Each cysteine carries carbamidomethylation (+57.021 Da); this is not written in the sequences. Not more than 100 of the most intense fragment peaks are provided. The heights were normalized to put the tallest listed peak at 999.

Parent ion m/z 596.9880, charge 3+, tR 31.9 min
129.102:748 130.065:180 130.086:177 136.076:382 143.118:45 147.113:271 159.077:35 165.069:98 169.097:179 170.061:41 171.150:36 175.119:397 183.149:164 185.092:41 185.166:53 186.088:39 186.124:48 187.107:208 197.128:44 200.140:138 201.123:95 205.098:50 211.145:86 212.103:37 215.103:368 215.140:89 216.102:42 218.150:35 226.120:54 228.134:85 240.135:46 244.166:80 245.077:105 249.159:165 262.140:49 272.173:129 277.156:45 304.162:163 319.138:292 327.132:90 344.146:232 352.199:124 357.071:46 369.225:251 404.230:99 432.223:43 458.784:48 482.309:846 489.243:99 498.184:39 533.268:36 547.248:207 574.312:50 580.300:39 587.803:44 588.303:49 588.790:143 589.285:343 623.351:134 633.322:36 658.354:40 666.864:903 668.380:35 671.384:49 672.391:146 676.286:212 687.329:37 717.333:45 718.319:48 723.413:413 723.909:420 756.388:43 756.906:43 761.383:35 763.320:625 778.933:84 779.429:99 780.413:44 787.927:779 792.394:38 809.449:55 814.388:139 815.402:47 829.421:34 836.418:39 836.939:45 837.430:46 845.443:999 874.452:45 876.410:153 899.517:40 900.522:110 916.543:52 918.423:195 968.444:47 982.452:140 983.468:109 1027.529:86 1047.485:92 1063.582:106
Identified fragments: 175.119 y1, 623.351 y10^2+, 666.864 y11^2+, 723.413 y12^2+, 787.927 y13^2+, 845.443 y14^2+, 215.103 b2, 344.146 b3, 687.329 b12^2+, 200.140 y3-NH3^2+, 658.354 y11-NH3^2+, 187.107 a2, 723.909 y12^2+ isotope
Proposed peptide: VDELSSQVREETIKR, 99%
Modified residues: none
Molecular formula: C74H129N23O28
Share of listed intensity explained: 34%
Observed mass: 1787.942 Da
Residues whose order the peaks leave open: S6-T12, I13-K14

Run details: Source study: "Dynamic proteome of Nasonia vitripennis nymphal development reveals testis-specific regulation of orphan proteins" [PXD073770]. Sample organism: Nasonia vitripennis. Protease: trypsin. The instrument in this experiment was Q Exactive HF.